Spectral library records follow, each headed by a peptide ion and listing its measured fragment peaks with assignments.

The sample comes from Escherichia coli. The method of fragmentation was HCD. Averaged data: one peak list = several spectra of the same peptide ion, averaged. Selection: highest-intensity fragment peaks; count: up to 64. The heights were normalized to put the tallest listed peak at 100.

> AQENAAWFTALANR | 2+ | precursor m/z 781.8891
(110.072,38)
(115.087,9)
(116.071,8)
(120.081,54) "F immonium"
(129.066,12)
(129.103,63)
(130.065,11)
(130.086,16)
(136.076,58)
(147.113,25)
(155.081,13)
(158.093,14) "y1-17"
(159.092,30) "W immonium"
(166.050,12)
(169.097,8)
(169.134,14)
(175.119,62) "y1"
(183.077,43) "b2-17"
(183.150,13)
(185.092,10)
(185.165,9)
(187.108,10)
(197.129,16)
(200.103,77) "b2"
(201.124,16)
(211.144,13)
(212.104,20)
(213.087,11)
(213.160,9)
(215.139,20)
(216.098,8) "EN-28 internal"
(226.082,12) "EN-18 internal"
(226.119,29)
(227.102,11)
(228.134,12)
(230.114,16) "QE-28 internal"
(240.098,10) "QE-18 internal"
(243.134,8)
(244.094,15) "EN internal"
(244.130,80)
(257.125,13) "NAA internal"
(258.108,13) "QE internal"
(289.162,13) "y2"
(297.120,18) "ENA-18 internal"
(315.131,19) "ENA internal"
(329.146,16) "b3"
(341.146,12)
(355.124,14)
(360.199,28) "y3"
(368.156,9)
(426.162,24) "b4-17"
(469.204,11)
(473.285,18) "y4"
(497.200,18) "b5-17"
(514.226,19) "b5"
(544.322,20) "y5"
(645.370,45) "y6"
(792.438,86) "y7"
(978.517,100) "y8"
(1049.555,74) "y9"
(1120.591,29) "y10"
(1234.631,31) "y11"
(1363.677,34) "y12"
Assignment confidence: 99%

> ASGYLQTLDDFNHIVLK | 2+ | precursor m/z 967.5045
(101.071,9) "Q immonium"
(110.071,31) "H immonium"
(120.081,14) "F immonium"
(129.102,16) "y1-18"
(130.086,11) "y1-17"
(131.118,6)
(136.076,100) "Y immonium"
(141.066,7) "b2-18"
(147.113,23) "y1"
(159.077,12) "b2"
(175.119,20)
(185.165,7)
(187.144,7) "TL-28 internal"
(193.097,33) "GY-28 internal"
(197.129,7) "TL-18 internal"
(198.087,42) "b3-18"
(212.103,7) "QT-18 internal"
(215.140,7) "TL internal"
(216.098,18) "b3"
(221.092,11) "GY internal"
(223.156,7) "HI-28 internal"
(230.114,7) "QT internal"
(242.150,16) "LQ internal"
(249.160,10)
(251.151,9) "HI internal"
(252.110,8) "NH internal"
(260.197,17) "y2"
(280.129,8)
(308.125,25) "SGY internal"
(325.188,7)
(333.156,12)
(334.141,6)
(334.177,6) "GYL internal"
(350.219,8) "HIV internal"
(351.167,67) "a4"
(359.266,12) "y3"
(365.193,8) "NHI internal"
(379.162,21) "b4"
(399.178,8) "FNH internal"
(421.209,7) "SGYL internal"
(447.227,6)
(464.253,16) "a5"
(472.350,8) "y4"
(492.246,7) "b5"
(514.205,7) "DFNH internal"
(601.237,9)
(609.409,11) "y5"
(627.292,6)
(629.231,16)
(714.320,11)
(743.319,6)
(815.369,12)
(841.386,7)
(843.363,20)
(855.400,8)
(926.403,7)
(954.398,11)
(956.449,11)
(971.424,8)
(1055.517,8)
(1067.490,7)
(1100.578,7) "y9"
(1314.709,9) "y11"
(1425.751,6) "y12-17"
Assignment confidence: 99%